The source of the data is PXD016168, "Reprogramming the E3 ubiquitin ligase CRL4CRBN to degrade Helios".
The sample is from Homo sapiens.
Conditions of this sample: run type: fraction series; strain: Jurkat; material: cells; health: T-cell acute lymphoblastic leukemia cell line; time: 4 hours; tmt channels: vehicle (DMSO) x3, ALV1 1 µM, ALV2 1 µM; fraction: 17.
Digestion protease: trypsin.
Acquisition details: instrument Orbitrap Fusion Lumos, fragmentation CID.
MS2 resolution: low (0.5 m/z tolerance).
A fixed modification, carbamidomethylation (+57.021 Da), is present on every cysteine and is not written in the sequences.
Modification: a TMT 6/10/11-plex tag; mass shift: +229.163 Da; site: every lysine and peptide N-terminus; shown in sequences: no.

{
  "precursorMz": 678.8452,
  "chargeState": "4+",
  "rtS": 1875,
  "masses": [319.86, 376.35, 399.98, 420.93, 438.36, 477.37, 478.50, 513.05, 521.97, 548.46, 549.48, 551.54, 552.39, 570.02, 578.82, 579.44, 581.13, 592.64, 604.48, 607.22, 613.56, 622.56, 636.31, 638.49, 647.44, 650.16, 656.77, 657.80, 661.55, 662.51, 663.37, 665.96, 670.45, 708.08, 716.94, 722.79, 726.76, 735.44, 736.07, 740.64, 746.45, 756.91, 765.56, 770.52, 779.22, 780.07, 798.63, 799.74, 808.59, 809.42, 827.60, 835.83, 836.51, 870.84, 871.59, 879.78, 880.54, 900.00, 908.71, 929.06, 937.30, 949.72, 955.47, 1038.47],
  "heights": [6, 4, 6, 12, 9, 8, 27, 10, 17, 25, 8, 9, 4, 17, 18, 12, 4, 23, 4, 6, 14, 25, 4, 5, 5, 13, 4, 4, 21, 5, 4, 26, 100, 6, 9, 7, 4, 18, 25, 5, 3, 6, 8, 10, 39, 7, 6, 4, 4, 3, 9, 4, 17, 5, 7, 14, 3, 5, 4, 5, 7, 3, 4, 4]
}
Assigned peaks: 670.45 [b11-18^2], 779.22 [y13^2], 478.50 [b7^2], 548.46 [y3], 622.56 [b10^2], 592.64 [y9^2], 661.55 [y4], 578.82 [b9^2], 735.44 [y12^2], 521.97 [b8^2], 879.78 [y15^2], 650.16 [y10^2], 420.93 [b6^2], 551.54 [b3], 438.36 [b2], 549.48 [y3 isotope], 477.37 [y2], 765.56 [b13^2], 798.63 [y5], 708.08 [b12^2], 662.51 [y4 isotope], 638.49 [b4], 376.35 [y1], 955.47 [b7], 799.74 [y5 isotope], 552.39 [b3 isotope], 908.71 [b16^2]
Interpretation: AHLSSDDSNSNGDSAQVHIATK
ID confidence: high, 99%
Also possible: none
PTMs: only the fixed ones
Chemical formula: C106[13C]8H184N32[15N]2O42
Monoisotopic mass: 2711.3516 Da
Mass error: +0.0 ppm
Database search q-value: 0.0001
Protein match: A-kinase anchor protein 11 (AKAP11, Q9UKA4)
Taxon: Homo sapiens